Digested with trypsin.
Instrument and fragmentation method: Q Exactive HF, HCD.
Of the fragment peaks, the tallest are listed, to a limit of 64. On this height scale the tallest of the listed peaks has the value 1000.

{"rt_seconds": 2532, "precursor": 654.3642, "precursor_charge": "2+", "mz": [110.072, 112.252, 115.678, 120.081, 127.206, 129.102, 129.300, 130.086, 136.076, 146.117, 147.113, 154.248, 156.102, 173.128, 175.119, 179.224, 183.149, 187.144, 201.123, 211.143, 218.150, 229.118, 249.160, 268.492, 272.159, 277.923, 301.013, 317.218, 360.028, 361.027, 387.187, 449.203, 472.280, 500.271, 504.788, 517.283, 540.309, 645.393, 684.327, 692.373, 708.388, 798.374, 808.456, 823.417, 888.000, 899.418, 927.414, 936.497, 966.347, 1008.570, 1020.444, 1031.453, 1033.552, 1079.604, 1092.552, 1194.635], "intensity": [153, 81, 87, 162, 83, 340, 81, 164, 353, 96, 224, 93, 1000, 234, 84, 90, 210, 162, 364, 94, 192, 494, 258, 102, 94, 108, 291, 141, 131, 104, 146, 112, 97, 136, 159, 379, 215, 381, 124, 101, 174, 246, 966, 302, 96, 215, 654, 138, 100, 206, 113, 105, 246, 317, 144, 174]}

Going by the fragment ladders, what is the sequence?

The neutral mass of the precursor (m/z 654.3642, 2+) is 1306.714 Da.

The y series is read from the C-terminus and starts from water plus a proton (19.018):
y1 147.113: +128.095 = K
y2 218.150: +71.037 = A
y3 317.218: +99.068 = V
y? 645.393: +328.175 = a gap of unknown composition
y? 808.456: +163.063 = Y
y? 1008.570: +200.114 = maybe L/I + S, or T + V; order not shown
y? 1079.604: +71.034 = A
y? 1194.635: +115.031 = D
Gap from the last y ion to MH+: 113.09 = L/I

In the b series, reading runs from the N-terminus and begins at a proton (1.007):
b2 229.118: +228.111 = maybe D + L/I, or E + V, or M + P; order not shown
b? 500.271: +271.153 = a gap of unknown composition

These steps get as far as LDA<gap 200.114>Y<gap 328.175>VAK, leaving the gaps open. Any L could be I.

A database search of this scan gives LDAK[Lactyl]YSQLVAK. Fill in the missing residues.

- K[Lactyl]: calculated 200.116, observed 200.114
- SQL: calculated 328.175, observed 328.175
The peptide's calculated mass is 1306.713 Da.

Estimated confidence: 0.90
Annotated peaks:
mz,ion
147.11,y1
218.15,y2
317.22,y3
645.39,y6
808.46,y7
1008.57,y8
504.79,y8 2+
1079.60,y9
540.31,y9 2+
1194.64,y10
229.12,b2
500.27,b4
129.10,y1-H2O
130.09,y1-NH3
201.12,a2
272.16,a3
387.19,DAK[Lactyl] internal
136.08,Imm-Y